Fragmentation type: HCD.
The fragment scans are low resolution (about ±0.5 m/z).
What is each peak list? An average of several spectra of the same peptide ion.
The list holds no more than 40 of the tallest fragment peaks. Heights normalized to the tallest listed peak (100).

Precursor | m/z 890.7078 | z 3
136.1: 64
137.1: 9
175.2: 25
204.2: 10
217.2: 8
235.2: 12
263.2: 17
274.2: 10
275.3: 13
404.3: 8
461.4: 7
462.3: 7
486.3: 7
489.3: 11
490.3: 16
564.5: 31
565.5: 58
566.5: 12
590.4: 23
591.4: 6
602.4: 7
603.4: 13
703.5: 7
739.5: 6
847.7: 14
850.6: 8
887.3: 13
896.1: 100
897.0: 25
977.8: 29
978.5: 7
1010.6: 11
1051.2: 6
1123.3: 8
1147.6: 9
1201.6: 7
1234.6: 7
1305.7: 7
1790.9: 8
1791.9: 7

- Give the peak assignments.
  204.2 = y2 +GK, 275.3 = y3 +A, 404.3 = y4 +E, 590.4 = y6 +GE, 703.5 = y7 +I, 850.6 = y8 +F, 1010.6 = y9 +C(cam), 1147.6 = y10 +H, 1305.7 = y12 +AS, 739.5 = y14(2+) +GD, 847.7 = y16(2+) +SE, 565.5 = y16(3+), 1790.9 = y17 +P, 896.1 = y17(2+), 977.8 = y18(2+) +Y, 1051.2 = y19(2+) +F, 1123.3 = y21(2+) +GS, 263.2 = b2 +FD, 489.3 = b8(2+), 235.2 = a2, 887.3 = y17-H2O(2+) or y17-NH3(2+), 136.1 = imm. Y, 591.4 = y6+i, 1791.9 = y17+i

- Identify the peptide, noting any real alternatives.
  FDYGSFYPSEGDASHC(cam)FIGEEAGK
Certainty: 99%

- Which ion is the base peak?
  m/z: 896.1 | Ion: y17(2+) | Description: the last 17 residues (PSEGDASHCFIGEEAGK), charge 2+

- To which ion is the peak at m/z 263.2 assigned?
  The annotation at m/z 263.2 is b2, which stands for the first 2 residues (FD), charge 1+.

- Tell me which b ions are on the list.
  b2 and b8.

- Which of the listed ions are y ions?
  y2, y3, y4, y6, y7, y8, y9, y10, y12, y14, y16, y17, y18, y19 and y21.